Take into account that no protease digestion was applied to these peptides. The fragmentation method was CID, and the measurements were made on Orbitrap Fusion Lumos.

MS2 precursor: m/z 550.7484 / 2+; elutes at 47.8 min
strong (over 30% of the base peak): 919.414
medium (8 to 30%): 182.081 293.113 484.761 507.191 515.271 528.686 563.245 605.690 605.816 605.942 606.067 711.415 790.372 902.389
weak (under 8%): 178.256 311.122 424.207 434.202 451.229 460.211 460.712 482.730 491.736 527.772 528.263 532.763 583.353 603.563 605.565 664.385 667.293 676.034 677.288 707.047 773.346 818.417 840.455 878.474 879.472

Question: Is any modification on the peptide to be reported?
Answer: No.

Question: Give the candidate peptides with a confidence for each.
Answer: YAAQENLEY
Estimated probability: 0.99

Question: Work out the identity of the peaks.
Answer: 182.081 y1 | 293.113 y2-H2O | 311.122 y2 | 424.207 y3 | 434.202 b4 | 563.245 b5 | 667.293 y5 | 677.288 b6 | 773.346 b7-NH3 | 790.372 b7 | 902.389 b8-NH3 | 919.414 b8

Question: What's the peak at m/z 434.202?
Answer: m/z 434.202 = b4; the first 4 residues (YAAQ), charge 1+.

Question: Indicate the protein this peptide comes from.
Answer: F-box only protein 21 (FBXO21, O94952), residues 562 to 570.

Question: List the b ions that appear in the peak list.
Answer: b4, b5, b6, b7 and b8.

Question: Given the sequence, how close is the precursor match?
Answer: A theoretical m/z of 550.7484 puts the error at 0.0 ppm.